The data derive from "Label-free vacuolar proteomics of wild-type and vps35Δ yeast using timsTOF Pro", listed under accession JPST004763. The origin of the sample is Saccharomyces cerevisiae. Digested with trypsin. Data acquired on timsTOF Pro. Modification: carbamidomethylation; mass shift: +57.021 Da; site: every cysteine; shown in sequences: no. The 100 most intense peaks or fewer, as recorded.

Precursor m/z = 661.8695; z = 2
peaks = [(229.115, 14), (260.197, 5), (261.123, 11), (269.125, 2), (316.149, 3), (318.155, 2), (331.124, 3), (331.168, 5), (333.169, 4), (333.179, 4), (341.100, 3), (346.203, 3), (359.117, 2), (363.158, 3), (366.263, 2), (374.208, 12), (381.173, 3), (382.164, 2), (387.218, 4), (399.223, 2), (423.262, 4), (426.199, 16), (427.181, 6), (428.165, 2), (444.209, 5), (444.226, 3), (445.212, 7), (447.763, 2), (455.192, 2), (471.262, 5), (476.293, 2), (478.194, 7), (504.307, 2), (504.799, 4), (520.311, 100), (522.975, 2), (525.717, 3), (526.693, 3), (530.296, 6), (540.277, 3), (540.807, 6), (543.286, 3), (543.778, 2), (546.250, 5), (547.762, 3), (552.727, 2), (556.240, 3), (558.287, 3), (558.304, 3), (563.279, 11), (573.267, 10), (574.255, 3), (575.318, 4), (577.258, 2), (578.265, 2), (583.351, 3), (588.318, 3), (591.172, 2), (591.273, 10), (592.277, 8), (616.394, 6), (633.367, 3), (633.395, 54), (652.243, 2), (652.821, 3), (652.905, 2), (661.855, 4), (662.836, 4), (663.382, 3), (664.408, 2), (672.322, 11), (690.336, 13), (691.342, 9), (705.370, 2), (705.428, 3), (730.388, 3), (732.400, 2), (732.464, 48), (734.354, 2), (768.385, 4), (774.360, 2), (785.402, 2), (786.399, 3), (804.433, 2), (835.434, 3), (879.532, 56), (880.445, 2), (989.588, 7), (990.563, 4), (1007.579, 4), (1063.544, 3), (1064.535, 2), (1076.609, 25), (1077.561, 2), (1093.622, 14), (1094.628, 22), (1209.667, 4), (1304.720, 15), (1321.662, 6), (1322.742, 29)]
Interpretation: LDSQFVLPYLK (99%)
Calculated mass: 1321.7282 Da; Protein's organism: Saccharomyces cerevisiae; Order not shown by the fragments: L10-K11
Assignments: 260.197: y(2), 423.262: y(3), 520.311: y(4), 633.395: y(5), 732.464: y(6), 879.532: y(7), 1007.579: y(8), 504.307: y(8) 2+, 1094.628: y(9), 1209.667: y(10), 229.115: b(2), 316.149: b(3), 444.209: b(4), 591.273: b(5), 690.336: b(6), 1063.544: b(9), 990.563: y(8)-NH3, 1076.609: y(9)-H2O, 426.199: b(4)-H2O, 427.181: b(4)-NH3, 573.267: b(5)-H2O, 574.255: b(5)-NH3, 672.322: b(6)-H2O, 785.402: b(7)-H2O, 786.399: b(7)-NH3, 563.279: a(5), 261.123: int(PY), 331.124: int(DSQ), 374.208: int(LPY), 478.194: int(DSQF), 592.277: b(5) 13C, 691.342: b(6) 13C